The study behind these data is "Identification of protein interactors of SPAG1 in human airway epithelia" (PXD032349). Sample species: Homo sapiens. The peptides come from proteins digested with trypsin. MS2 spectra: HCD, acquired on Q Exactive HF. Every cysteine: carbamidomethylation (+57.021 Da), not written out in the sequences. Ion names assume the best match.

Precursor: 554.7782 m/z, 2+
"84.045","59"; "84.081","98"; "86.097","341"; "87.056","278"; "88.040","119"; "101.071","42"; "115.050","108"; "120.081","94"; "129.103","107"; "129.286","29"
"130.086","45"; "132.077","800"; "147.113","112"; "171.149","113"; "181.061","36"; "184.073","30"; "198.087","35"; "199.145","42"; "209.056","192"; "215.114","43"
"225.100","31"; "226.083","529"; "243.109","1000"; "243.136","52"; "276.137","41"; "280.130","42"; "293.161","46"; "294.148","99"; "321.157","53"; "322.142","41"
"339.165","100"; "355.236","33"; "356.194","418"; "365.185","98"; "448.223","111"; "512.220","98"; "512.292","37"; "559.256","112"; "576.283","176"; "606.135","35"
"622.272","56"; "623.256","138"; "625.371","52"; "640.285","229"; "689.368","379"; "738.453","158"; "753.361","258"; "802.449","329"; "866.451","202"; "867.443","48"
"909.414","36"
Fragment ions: 147.113: y1 +K | 294.148: y2 +M(ox) | 365.185: y3 +A | 512.220: y4 +M(ox) | 640.285: y5 +Q | 753.361: y6 +I | 866.451: y7 +L | 243.109: b2 +NQ | 356.194: b3 +L | 129.103: y1-H2O | 130.086: y1-NH3 | 276.137: y2-H2O | 448.223: y4-CH4SO | 576.283: y5-CH4SO | 623.256: y5-NH3 | 689.368: y6-CH4SO | 802.449: y7-CH4SO | 225.100: b2-H2O | 226.083: b2-NH3 | 339.165: b3-NH3 | 87.056: a1 | 215.114: a2 | 355.236: int(QLI) | 84.045: imm(Q-NH3) | 84.081: imm(K-NH3) | 86.097: imm(L/I) | 101.071: imm(Q)
Best hit: NQLIQM(ox)AM(ox)K
Probability: 0.99
Molecular formula: C45H81N13O15S2
Bonds covered: 7 of 8
Precursor neutral mass: 1107.542 Da